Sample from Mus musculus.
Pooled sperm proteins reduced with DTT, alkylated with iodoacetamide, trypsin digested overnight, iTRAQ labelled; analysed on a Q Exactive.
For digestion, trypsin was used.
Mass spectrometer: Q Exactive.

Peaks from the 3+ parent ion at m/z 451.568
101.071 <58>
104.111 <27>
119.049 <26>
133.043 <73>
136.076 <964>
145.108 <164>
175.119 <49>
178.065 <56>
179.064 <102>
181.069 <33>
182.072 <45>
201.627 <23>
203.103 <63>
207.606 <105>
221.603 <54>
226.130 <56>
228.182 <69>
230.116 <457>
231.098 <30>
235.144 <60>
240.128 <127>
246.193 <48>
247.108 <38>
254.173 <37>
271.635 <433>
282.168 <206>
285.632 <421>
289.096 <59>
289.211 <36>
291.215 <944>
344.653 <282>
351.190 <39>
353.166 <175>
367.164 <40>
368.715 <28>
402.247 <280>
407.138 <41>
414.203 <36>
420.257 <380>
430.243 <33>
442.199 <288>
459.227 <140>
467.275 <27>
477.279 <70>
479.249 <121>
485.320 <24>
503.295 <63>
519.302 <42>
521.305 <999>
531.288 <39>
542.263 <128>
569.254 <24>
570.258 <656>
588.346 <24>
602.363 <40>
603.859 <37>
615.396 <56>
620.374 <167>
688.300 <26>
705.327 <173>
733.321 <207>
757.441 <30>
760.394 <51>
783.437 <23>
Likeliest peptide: (itraq4)-HC(cam)QYVTEK(itraq4) (0.99)
Matched intensity: 68% | Backbone bonds with an ion: 7 of 7
Peak labels:
101.071 <58> = Q immonium
104.111 <27> = ?
119.049 <26> = ?
133.043 <73> = C(cam) immonium
136.076 <964> = Y immonium
145.108 <164> = cleaved tag
175.119 <49> = ?
178.065 <56> = ?
179.064 <102> = ?
181.069 <33> = ?
182.072 <45> = ?
201.627 <23> = y2-H2O++
203.103 <63> = internal TE-CO
207.606 <105> = ?
221.603 <54> = b2++
226.130 <56> = ?
228.182 <69> = ?
230.116 <457> = ?
231.098 <30> = internal TE
235.144 <60> = ?
240.128 <127> = ?
246.193 <48> = ?
247.108 <38> = ?
254.173 <37> = a1
271.635 <433> = ?
282.168 <206> = b1
285.632 <421> = b3++
289.096 <59> = internal C(cam)Q
289.211 <36> = ?
291.215 <944> = y1
344.653 <282> = ?
351.190 <39> = ?
353.166 <175> = ?
367.164 <40> = b4++
368.715 <28> = ?
402.247 <280> = y2-H2O
407.138 <41> = ?
414.203 <36> = a2
420.257 <380> = y2
430.243 <33> = ?
442.199 <288> = b2
459.227 <140> = ?
467.275 <27> = ?
477.279 <70> = ?
479.249 <121> = ?
485.320 <24> = ?
503.295 <63> = y3-H2O
519.302 <42> = ?
521.305 <999> = y3
531.288 <39> = ?
542.263 <128> = a3
569.254 <24> = ?
570.258 <656> = b3
588.346 <24> = ?
602.363 <40> = y4-H2O
603.859 <37> = ?
615.396 <56> = ?
620.374 <167> = y4
688.300 <26> = ?
705.327 <173> = a4
733.321 <207> = b4
757.441 <30> = ?
760.394 <51> = ?
783.437 <23> = y5